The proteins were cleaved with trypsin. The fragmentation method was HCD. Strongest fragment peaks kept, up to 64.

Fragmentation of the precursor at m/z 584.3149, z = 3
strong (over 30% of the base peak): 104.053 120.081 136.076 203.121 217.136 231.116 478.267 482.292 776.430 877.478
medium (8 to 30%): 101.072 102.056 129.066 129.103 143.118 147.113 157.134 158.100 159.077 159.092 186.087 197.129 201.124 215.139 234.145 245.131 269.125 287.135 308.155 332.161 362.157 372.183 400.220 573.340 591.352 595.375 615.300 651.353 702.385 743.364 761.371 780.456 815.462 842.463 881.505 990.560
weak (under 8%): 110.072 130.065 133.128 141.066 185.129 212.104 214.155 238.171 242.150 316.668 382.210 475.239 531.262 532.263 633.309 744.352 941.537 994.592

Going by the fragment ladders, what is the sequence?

Precursor (3+) at m/z 584.3149: neutral mass 1749.923 Da.

The y ions, taken from the C-terminus, build up from water plus a proton (19.018):
y1 147.113: +128.095 = K
y2 234.145: +87.032 = S
y4 478.267: +244.122 = a gap (could be F + P, or L/I + M, in either order)
y5 591.352: +113.085 = L/I
y7 776.430: +185.078 = a gap (could be A + N, or G + Q, in either order)
y8 877.478: +101.048 = T
y9 990.560: +113.082 = L/I
Gap from the last y ion to MH+: 760.37 = a gap, not read here

b fragments, read from the N-terminus, starting with one proton (1.007):
b2 231.116: +230.109 = a gap (could be E + T, or M + V, in either order)
b3 362.157: +131.041 = M
b4 475.239: +113.082 = L/I
b5 532.263: +57.024 = G
b6 633.309: +101.046 = T
b7 761.371: +128.062 = Q

These singly charged ions give only part of the sequence: <230.109>MLGTQLT<185.078>L<244.122>SK. L stands for leucine or isoleucine, which have the same mass.

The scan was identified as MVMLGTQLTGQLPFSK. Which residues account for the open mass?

The gap of 230.109 is MV, calculated 230.109.
The gap of 185.078 is GQ, calculated 185.080.
The gap of 244.122 is PF, calculated 244.121.
Peptide mass: 1749.916 Da (calculated).

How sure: 99%
Identified fragments: 203.12 [a2]; 478.27 [y4]; 231.12 [b2]; 877.48 [y8]; 776.43 [y7]; 120.08 [imm F]; 104.05 [imm M]; 217.14 [internal ML-CO]; 362.16 [b3]; 101.07 [imm Q]; 234.15 [y2]; 761.37 [b7]; 743.36 [b7-H2O]; 591.35 [y5]; 245.13 [internal ML]; 287.14 [internal GTQ]; 702.39 [y6-NH3]; 129.10 [y1-H2O]; 400.22 [internal LGTQ]; 615.30 [b6-H2O]; 990.56 [y9]; 269.13 [internal GTQ-H2O]; 332.16 [internal PFS]; 573.34 [y5-H2O]; 186.09 [internal GQ]; 197.13 [internal LT-H2O]; 147.11 [y1]; 215.14 [internal LT]; 159.08 [internal GT]; 475.24 [b4]; 532.26 [b5]; 633.31 [b6]; 214.16 [internal QL-CO]; 141.07 [internal GT-H2O]; 242.15 [internal QL]